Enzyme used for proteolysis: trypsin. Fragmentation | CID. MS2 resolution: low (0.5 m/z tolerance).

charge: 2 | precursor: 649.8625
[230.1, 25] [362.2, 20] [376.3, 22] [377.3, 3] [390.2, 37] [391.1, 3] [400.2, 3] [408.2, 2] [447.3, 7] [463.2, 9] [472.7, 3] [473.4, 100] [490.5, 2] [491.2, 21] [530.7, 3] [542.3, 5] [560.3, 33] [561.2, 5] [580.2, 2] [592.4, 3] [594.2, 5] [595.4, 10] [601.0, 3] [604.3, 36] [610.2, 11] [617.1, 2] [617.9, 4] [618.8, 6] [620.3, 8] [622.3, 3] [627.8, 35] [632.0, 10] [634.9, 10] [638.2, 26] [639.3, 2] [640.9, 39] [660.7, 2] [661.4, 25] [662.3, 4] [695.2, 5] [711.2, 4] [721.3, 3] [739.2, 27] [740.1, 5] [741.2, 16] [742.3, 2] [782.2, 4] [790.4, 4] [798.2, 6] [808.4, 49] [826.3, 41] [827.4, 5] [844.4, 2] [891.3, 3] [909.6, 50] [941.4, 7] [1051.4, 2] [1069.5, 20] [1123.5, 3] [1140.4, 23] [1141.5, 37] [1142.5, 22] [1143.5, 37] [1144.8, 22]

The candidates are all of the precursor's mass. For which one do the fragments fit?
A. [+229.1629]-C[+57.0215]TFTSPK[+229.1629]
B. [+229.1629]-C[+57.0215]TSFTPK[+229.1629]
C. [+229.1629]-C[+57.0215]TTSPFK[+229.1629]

Answer: A, [+229.1629]-C[+57.0215]TFTSPK[+229.1629]. Matches (b and y ions) = 11 for A, 8 for B and 7 for C.

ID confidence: almost certain, 99%
What each peak is: 362.2 a1 | 376.3 y1 | 377.3 y1 isotope | 390.2 b1 | 391.1 b1 isotope | 463.2 a2 | 473.4 y2 | 491.2 b2 | 542.3 y3-H2O | 560.3 y3 | 561.2 y3 isotope | 610.2 a3 | 620.3 b3-H2O | 638.2 b3 | 639.3 b3 isotope | 640.9 prec-H2O²⁺ | 661.4 y4 | 662.3 y4 isotope | 721.3 b4-H2O | 739.2 b4 | 740.1 b4 isotope | 790.4 y5-H2O | 808.4 y5 | 826.3 b5 | 827.4 b5 isotope | 909.6 y6